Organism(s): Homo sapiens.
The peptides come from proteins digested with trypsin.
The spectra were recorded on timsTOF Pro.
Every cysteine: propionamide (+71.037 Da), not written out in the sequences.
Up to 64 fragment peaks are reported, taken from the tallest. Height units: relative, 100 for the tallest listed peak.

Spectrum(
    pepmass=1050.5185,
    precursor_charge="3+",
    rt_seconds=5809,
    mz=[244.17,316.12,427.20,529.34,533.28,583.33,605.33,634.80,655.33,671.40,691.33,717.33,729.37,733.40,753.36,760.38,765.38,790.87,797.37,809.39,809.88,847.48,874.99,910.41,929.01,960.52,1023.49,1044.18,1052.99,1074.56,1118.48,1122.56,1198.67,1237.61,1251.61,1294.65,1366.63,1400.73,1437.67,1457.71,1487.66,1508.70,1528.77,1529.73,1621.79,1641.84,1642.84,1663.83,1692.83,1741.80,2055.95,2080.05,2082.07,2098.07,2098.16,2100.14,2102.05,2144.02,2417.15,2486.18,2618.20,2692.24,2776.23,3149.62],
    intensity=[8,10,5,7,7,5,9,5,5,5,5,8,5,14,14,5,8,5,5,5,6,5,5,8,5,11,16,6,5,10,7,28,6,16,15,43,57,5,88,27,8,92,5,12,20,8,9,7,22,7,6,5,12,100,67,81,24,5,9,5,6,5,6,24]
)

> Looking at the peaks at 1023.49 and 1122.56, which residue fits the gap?
The match is valine (V): gap 99.07, residue mass 99.07.

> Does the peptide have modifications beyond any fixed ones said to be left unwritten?
Yes, it carries oxidation on M24.

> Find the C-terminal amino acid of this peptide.
Lysine, K.

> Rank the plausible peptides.
ADIIHACDIVEDAAIAYGYNNIQM[Oxidation]TLPK
Conf.: secure

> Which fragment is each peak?
y2 = 244.17, y5 = 605.33, y6 = 733.40, y8 = 960.52, y9 = 1074.56, y10 = 1237.61, y11 = 1294.65, y12 = 1457.71, y14 = 1641.84, b8 = 910.41, b9 = 1023.49, b10 = 1122.56, b11 = 1251.61, b12 = 1366.63, b13 = 1437.67, b14 = 1508.70, b15 = 1621.79, b16 = 1692.83, b22 = 2417.15, b24 = 2692.24, b25-NH3 = 2776.23, y14 isotope = 1642.84